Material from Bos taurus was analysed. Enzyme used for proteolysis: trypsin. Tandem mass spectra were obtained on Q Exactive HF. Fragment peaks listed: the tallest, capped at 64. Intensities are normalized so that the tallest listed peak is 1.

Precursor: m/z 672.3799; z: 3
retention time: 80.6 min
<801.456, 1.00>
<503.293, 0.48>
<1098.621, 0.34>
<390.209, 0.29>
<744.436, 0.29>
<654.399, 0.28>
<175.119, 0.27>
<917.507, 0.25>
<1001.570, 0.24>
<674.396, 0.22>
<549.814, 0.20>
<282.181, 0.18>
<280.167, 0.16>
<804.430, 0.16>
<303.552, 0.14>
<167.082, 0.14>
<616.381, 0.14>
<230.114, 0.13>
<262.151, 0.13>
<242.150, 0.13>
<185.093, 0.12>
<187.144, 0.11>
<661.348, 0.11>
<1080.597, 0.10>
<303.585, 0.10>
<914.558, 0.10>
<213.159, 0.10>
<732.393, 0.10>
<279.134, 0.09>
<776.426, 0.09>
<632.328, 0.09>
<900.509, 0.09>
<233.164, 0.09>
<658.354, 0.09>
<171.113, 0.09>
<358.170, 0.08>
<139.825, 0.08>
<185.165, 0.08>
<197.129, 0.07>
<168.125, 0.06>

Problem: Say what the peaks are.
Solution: 175.119 y1 | 262.151 y2 | 390.209 y3 | 503.293 y4 | 616.381 y5 | 744.436 y7 | 801.456 y8 | 914.558 y9 | 1001.570 y10 | 1098.621 y11 | 549.814 y11++ | 804.430 b7 | 917.507 b8 | 1080.597 y11-H2O | 776.426 y15-NH3++ | 282.181 b3-H2O | 658.354 b6-H2O | 167.082 int. PS-H2O | 171.113 int. LG | 185.093 int. PS | 230.114 int. QT | 242.150 int. QL | 358.170 int. QTQ

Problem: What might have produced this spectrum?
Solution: VSLFQTQLPSLGAGLLQSR (99%)